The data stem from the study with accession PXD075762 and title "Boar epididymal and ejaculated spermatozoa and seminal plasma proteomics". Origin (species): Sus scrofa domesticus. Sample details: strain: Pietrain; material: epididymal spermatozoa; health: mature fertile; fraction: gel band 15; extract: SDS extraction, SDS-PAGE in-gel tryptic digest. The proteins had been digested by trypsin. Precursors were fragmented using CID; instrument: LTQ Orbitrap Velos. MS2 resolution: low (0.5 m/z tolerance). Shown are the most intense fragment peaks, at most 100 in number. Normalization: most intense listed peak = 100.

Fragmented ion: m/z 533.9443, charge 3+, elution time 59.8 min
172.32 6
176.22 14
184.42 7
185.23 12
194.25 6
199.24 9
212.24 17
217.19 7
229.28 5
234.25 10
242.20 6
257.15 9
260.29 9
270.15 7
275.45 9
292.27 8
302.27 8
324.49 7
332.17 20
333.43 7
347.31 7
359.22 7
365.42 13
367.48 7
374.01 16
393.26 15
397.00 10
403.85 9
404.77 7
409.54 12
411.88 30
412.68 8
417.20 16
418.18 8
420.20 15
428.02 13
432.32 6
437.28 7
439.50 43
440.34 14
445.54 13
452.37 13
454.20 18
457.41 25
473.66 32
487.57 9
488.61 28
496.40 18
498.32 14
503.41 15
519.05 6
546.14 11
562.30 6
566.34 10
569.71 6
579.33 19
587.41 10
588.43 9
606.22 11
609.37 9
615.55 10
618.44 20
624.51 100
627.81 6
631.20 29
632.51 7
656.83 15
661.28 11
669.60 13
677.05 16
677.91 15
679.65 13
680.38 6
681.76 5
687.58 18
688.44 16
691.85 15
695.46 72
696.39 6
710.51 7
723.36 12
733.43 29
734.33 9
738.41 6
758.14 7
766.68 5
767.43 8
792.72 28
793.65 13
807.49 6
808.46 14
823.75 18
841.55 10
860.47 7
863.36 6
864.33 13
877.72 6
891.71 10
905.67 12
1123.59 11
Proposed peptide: LIIHADELAQMW(diox)K (0.85); alternatively LIIHADELAQM(diox)WK (0.05)
These differ only in where the modification sits.
Mass error: -1.0 ppm; Intensity explained: 27%; Bond coverage: 8 of 12; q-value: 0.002; From protein: Rhophilin associated tail protein 1 (ROPN1, I3LT05)
Explained peaks for the first candidate:
| m/z | ion |
|---|---|
| 347.31 | y2-H2O |
| 365.42 | y2 |
| 397.00 | b7(2+) |
| 496.40 | y3 |
| 618.44 | b11(2+) |
| 624.51 | y4 |
| 631.20 | y10(2+) |
| 687.58 | y11(2+) |
| 695.46 | y5 |
| 696.39 | y5 isotope |
| 792.72 | b7 |
| 793.65 | b7 isotope |
| 808.46 | y6 |
| 905.67 | b8 |
| 1123.59 | y9 |